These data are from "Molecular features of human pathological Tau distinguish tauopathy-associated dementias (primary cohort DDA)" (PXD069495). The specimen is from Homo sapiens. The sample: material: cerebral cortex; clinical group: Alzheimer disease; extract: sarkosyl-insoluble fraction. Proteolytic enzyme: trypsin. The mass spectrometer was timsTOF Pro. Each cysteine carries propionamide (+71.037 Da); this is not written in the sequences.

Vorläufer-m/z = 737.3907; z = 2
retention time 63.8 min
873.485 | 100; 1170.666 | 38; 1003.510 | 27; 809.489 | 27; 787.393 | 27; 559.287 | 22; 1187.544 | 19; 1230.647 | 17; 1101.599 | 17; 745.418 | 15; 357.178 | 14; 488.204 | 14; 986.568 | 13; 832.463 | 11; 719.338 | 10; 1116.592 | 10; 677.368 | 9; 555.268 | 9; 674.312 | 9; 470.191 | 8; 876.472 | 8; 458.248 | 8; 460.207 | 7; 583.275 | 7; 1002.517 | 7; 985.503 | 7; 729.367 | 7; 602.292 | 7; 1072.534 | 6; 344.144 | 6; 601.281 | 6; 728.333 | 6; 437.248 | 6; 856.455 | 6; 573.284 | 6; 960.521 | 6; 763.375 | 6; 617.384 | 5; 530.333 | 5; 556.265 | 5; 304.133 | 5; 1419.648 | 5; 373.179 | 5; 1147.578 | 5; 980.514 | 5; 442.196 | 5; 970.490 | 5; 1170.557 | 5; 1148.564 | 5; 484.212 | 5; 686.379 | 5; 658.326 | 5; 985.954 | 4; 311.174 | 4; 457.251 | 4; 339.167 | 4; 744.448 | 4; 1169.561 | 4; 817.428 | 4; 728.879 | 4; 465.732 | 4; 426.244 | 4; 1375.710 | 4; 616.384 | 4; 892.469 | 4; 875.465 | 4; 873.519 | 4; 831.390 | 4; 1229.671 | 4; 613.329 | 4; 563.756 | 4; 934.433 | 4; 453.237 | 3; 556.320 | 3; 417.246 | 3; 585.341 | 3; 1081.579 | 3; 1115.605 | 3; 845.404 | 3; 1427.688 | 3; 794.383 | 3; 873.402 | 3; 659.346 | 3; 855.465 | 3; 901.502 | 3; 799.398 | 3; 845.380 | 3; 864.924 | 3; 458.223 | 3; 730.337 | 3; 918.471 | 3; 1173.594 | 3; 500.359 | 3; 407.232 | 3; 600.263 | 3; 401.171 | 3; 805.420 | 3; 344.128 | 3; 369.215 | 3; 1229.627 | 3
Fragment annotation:
417.246 → y4
530.333 → y5
677.368 → y6
873.485 → y8
437.248 → y8(2+)
986.568 → y9
1101.599 → y10
1230.647 → y11
373.179 → b4
488.204 → b5
601.281 → b6
809.489 → y8-64
856.455 → y8-17
470.191 → b5-18
583.275 → b6-18
460.207 → a5
728.879 → p-17(2+)
344.144 → VED internal
457.251 → IPVM[Oxidation] internal
556.320 → PVM[Oxidation]LV internal
ID: GSVEDIPVM[Oxidation]LVGNK
Probability: 99%
Mods: oxidation on M9
Precursor error: +8.4 ppm
Intensity explained: 35%
From protein: GTP-binding protein Di-Ras1 (DIRAS1, O95057)
Position in protein: 109-122
Protein's organism: Homo sapiens
Precursor neutral mass: 1472.767 Da